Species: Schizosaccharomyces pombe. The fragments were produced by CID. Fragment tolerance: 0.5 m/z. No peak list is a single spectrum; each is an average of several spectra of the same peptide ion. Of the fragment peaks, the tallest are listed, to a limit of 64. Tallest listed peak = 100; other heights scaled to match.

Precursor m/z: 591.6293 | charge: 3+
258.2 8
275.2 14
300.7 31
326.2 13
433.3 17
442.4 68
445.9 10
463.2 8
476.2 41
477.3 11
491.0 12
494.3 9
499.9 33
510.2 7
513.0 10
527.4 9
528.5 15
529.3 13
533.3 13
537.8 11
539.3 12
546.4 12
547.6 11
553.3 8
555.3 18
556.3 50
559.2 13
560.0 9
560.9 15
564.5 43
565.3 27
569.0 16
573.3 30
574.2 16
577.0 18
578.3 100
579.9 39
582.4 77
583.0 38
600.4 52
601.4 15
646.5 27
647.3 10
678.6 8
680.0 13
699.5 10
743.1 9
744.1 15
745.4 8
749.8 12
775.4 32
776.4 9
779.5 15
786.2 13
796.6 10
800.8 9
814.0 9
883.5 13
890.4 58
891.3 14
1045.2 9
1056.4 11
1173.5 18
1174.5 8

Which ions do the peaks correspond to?
y2-NH3 258.2
y2 275.2
y5++ 300.7
y8++ 442.4
b8++ 445.9
b9++ 494.3
y9++ 499.9
b5 533.3
b10++ 537.8
y10++ 564.5
b11-H2O++ 578.3
y5-H2O 582.4
y5 600.4
y5 13C 601.4
b6 646.5
y6 699.5
b14++ 749.8
b7 775.4
b7 13C 776.4
b15++ or y15-H2O++ 814.0
y8 883.5
b8 890.4
b8 13C 891.3
b11 1173.5
b11 13C 1174.5

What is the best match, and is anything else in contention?
1. KAM[+15.9949]DAIEDPSVPLDQK: confident

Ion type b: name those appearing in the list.
b5, b6, b7, b8, b9, b10, b11 and b14.

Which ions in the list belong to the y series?
y2, y5, y6, y8, y9 and y10.

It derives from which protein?
Hsp70 nucleotide exchange factor fes1 (fes1, O43030), residues 46 to 61.